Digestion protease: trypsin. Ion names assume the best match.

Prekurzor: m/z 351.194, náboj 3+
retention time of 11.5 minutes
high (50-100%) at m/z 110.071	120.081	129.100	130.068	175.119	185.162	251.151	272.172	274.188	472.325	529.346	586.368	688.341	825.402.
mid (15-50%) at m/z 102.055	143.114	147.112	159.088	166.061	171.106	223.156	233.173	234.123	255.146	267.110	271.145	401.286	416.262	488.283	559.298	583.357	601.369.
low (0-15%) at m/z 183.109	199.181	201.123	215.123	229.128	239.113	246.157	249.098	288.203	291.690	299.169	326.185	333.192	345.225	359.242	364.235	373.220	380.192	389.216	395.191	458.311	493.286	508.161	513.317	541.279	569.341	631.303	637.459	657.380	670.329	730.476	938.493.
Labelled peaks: 102.055 [immonium E], 110.071 [immonium H], 175.119 [y1], 199.181 [a2], 255.146 [y2-NH3], 271.145 [y4-H2O(2+)], 272.172 [y2], 364.235 [b3], 373.220 [y3], 380.192 [LHE internal], 559.298 [y4], 670.329 [y5-H2O], 688.341 [y5], 825.402 [y6], 938.493 [y7]
Matches:
  LLHEWTPR (99%)
PTMs: none; Elemental formula: C49H74N14O12; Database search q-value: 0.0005; Order not fixed by the main ion series: none